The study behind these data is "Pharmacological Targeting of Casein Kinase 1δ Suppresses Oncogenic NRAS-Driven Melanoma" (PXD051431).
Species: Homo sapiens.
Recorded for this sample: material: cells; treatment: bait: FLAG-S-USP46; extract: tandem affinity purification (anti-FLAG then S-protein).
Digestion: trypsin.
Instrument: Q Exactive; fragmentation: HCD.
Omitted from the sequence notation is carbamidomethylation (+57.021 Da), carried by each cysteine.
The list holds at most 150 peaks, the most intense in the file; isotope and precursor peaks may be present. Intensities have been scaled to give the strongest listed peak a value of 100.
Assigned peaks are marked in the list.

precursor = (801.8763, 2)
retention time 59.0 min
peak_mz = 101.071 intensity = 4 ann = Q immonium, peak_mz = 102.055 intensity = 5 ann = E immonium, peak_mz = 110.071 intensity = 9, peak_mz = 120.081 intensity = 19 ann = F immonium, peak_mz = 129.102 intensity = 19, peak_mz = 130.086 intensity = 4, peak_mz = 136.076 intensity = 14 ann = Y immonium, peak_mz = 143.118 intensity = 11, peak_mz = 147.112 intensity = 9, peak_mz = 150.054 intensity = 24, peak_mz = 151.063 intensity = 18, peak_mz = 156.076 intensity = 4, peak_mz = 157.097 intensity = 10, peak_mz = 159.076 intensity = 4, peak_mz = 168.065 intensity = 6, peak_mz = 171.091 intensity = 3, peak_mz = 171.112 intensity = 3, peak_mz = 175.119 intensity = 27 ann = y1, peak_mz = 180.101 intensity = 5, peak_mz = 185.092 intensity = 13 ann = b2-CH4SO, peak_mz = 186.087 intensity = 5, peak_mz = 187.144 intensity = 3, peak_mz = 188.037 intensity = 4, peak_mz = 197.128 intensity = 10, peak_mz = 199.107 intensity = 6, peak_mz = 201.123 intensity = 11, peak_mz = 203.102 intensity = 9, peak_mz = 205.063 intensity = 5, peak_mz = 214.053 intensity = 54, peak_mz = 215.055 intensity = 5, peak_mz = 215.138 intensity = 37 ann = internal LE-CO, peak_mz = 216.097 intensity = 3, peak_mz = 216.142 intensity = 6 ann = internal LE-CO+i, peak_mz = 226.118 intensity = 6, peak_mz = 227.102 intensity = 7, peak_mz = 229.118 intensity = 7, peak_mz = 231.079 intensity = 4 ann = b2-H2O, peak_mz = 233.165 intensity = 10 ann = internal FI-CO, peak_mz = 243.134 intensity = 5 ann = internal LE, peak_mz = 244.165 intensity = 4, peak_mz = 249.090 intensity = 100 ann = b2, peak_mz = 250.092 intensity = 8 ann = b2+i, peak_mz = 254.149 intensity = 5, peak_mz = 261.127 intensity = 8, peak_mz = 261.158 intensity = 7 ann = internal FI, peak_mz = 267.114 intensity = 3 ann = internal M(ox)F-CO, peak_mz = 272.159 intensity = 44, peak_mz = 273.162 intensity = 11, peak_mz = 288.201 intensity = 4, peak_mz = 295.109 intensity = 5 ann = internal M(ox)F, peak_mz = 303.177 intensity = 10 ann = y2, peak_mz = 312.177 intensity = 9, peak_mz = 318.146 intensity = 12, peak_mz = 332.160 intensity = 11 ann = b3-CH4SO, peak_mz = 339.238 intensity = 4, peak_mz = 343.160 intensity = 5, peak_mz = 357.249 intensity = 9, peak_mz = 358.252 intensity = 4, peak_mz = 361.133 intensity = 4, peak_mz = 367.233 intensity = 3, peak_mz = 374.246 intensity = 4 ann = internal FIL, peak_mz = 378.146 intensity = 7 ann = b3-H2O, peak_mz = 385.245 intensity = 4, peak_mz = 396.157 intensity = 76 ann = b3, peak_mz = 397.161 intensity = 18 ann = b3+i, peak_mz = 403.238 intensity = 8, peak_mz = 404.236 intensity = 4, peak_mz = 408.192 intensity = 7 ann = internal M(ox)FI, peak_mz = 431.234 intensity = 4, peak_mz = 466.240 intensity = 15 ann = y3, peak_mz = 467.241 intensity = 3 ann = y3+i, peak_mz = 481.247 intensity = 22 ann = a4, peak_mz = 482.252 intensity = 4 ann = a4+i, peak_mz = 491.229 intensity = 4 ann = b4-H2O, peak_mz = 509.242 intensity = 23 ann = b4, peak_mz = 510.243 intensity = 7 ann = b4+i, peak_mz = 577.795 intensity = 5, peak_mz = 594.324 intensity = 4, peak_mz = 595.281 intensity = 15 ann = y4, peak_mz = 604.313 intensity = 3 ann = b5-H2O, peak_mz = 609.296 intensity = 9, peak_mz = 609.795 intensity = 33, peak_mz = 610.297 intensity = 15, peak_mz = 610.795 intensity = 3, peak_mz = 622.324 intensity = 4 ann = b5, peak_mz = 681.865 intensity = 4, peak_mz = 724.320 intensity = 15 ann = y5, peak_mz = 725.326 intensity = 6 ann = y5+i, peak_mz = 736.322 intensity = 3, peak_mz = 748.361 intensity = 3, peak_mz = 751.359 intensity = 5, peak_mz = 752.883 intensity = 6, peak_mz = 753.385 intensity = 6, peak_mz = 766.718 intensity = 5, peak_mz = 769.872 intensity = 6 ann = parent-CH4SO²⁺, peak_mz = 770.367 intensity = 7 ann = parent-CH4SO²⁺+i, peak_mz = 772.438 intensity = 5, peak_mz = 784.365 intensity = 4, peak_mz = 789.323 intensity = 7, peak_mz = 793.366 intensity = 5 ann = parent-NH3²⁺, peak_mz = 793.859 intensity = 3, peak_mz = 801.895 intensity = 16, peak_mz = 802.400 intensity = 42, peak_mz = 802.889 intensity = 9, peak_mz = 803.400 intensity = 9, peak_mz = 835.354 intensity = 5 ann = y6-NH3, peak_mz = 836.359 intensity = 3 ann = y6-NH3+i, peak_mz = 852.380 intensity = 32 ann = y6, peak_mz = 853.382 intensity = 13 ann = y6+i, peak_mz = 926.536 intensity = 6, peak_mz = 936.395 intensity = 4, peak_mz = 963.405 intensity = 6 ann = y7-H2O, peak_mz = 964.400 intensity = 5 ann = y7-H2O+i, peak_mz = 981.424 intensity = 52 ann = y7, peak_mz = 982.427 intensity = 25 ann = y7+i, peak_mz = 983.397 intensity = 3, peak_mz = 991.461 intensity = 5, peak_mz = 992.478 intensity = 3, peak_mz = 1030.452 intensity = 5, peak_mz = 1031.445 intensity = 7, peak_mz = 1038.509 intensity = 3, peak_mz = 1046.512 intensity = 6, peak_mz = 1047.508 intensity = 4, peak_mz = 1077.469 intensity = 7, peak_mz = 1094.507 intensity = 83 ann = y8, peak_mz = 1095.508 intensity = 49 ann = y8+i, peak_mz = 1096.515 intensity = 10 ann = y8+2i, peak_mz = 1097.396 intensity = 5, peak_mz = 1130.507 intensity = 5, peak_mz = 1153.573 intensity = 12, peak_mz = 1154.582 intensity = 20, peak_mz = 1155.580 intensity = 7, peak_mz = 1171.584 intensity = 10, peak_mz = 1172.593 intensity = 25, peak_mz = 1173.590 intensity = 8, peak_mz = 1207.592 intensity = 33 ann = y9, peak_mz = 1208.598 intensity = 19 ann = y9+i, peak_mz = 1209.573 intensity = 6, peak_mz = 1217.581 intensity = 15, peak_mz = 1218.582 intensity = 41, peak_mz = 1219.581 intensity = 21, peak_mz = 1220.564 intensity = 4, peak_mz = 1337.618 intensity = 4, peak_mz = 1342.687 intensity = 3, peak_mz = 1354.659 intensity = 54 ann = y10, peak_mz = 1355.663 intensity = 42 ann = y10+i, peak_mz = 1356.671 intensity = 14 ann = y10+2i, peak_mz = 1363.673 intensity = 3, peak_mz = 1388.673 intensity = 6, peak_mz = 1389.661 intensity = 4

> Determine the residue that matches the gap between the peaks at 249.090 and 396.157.
gap=147.067; residue=phenylalanine (F); residue mass=147.068

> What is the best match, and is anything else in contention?
TM(ox)FILEQEEYQR
Estimated probability: 99%
Runners-up: none

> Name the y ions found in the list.
y1, y2, y3, y4, y5, y6, y7, y8, y9 and y10.

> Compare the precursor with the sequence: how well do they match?
By calculation the m/z is 801.8771, which means an error of -0.9 ppm.